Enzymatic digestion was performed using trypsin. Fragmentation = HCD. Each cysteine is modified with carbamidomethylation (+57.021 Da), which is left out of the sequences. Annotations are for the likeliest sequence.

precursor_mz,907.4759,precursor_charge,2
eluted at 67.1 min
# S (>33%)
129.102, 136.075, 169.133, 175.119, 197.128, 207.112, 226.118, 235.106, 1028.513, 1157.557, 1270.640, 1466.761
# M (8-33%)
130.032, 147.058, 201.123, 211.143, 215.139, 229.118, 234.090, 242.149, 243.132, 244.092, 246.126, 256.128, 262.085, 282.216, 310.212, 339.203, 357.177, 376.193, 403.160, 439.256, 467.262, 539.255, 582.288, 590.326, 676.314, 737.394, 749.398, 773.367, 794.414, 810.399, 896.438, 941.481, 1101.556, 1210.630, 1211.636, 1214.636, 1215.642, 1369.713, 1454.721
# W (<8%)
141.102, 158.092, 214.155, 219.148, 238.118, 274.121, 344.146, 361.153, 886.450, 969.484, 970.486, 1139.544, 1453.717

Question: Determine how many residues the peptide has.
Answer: It has 16 residues.

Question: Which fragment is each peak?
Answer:
mz,ion
175.119,y1
590.326,y5
737.394,y6
794.414,y7
941.481,y8
1028.513,y9
1157.557,y10
1270.640,y11
1369.713,y12
1466.761,y13
235.106,b2
158.092,y1-17
1139.544,y10-18
207.112,a2
310.212,int(LPV)
439.256,int(PVIE)
136.075,immonium Y

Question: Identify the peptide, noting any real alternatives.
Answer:
1. AYLPVIESFGFSSQLR, high

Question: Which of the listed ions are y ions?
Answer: y1, y5, y6, y7, y8, y9, y10, y11, y12 and y13.

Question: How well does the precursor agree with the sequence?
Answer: The error is -2.1 ppm relative to the theoretical m/z of 907.4778.

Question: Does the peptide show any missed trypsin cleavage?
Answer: No missed cleavages.